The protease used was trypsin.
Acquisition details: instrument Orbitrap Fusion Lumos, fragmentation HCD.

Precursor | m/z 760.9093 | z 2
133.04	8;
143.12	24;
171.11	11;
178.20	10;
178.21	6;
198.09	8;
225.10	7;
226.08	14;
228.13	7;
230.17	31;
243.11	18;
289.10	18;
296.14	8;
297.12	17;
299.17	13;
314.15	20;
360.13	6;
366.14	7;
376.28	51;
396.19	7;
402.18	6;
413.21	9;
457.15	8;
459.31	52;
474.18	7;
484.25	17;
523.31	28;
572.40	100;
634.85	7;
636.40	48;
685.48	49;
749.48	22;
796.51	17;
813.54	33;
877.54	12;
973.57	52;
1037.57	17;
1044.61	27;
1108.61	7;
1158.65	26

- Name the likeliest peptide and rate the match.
  AVQNAC[+57.0215]QILM[+15.9949]K[+229.1629] [99%]

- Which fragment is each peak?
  {"y1 +K[+229.1629]": 376.28, "y2 +M[+15.9949]": 523.31, "y3 +L": 636.40, "y4 +I": 749.48, "y5 +Q": 877.54, "y6 +C[+57.0215]": 1037.57, "y7 +A": 1108.61, "b2 +AV": 171.11, "b3 +Q": 299.17, "b4 +N": 413.21, "b5 +A": 484.25, "y2-CH4SO": 459.31, "y3-CH4SO": 572.40, "y4-CH4SO": 685.48, "y5-CH4SO": 813.54, "y6-CH4SO": 973.57, "y7-CH4SO": 1044.61, "y8-CH4SO": 1158.65, "b4-NH3": 396.19, "a2": 143.12, "int. QNA": 314.15, "int. AC[+57.0215]Q": 360.13, "int. C[+57.0215]QI": 402.18, "int. QNAC[+57.0215]": 474.18, "imm. C(cam)": 133.04, "cleaved tag": 230.17}